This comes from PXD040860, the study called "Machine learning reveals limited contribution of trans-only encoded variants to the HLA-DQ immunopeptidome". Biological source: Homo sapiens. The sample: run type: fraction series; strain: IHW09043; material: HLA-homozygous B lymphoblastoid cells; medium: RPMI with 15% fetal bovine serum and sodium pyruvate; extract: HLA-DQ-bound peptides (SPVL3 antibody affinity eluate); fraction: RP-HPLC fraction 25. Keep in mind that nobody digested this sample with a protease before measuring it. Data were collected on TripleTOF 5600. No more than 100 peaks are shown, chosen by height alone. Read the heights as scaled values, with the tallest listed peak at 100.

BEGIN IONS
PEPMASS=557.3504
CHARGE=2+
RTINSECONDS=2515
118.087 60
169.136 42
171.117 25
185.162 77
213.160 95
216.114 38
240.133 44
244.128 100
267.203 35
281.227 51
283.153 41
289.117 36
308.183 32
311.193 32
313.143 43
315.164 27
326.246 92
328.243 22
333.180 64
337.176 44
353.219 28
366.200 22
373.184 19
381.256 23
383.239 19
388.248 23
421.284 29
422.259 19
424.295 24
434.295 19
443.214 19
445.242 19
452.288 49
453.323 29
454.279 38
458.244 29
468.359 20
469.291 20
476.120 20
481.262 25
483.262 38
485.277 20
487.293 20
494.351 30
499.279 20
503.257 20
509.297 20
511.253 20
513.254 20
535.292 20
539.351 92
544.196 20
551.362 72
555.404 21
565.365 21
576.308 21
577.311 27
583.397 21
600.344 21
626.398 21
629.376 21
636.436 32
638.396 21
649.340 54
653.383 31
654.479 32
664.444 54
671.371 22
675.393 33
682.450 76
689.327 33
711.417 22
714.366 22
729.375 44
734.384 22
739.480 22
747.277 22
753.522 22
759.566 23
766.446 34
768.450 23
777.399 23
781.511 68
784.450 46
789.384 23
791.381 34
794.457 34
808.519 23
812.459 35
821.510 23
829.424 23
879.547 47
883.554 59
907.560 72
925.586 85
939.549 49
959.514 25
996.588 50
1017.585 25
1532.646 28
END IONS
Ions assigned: 118.087 = y1 +V | 333.180 = y4 +SGA | 675.393 = y8 | 213.160 = b2 +LV | 326.246 = b3 +L | 583.397 = b6 +LGS | 682.450 = b7 +V | 781.511 = b8 +V | 925.586 = b10 +SG | 996.588 = b11 +A | 171.117 = y2-H2O | 315.164 = y4-H2O | 600.344 = y7-H2O | 883.554 = y10-H2O | 565.365 = b6-H2O | 664.444 = b7-H2O | 907.560 = b10-H2O | 185.162 = a2 | 753.522 = a8 | 244.128 = int GSV
Top hit: LVLLGSVVSGAV (prob. 99%)
Modified residues: none | Precursor error: +5.1 ppm | Cleavages seen: 8 of 11 | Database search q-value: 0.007 | Taxon: Homo sapiens | Precursor neutral mass: 1112.686 Da